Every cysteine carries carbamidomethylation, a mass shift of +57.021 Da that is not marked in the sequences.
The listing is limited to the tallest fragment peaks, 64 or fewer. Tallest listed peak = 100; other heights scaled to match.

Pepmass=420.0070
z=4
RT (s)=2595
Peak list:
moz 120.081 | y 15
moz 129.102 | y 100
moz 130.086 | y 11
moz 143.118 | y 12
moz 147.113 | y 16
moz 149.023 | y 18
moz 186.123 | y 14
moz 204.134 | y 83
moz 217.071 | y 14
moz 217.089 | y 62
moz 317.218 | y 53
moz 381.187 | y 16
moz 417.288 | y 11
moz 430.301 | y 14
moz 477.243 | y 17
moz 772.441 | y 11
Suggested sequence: KDHLLGLKENVIIGK
Est. probability: 90%
Modified residues: none
Formula: C76H133N21O21
Monoisotopic mass: 1675.9985 Da
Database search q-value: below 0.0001
Source protein: DNA-directed RNA polymerase subunit beta' (rpoC, Q8DS47)
Residues: 1158-1172
Observed mass: 1675.999 Da
Order not shown by the fragments: K1-H3, L4-V11
Assignments: 129.102 = y1-H2O, 130.086 = y1-NH3, 147.113 = y1, 186.123 = y2-H2O, 204.134 = y2, 317.218 = y3, 381.187 = b3, 430.301 = y4, 477.243 = b4-NH3

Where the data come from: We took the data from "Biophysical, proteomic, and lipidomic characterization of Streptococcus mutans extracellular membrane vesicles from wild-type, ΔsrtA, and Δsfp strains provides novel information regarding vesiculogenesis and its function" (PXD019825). Taxonomy: Streptococcus mutans serotype C. Protease for the digest: trypsin. Run on Q Exactive HF.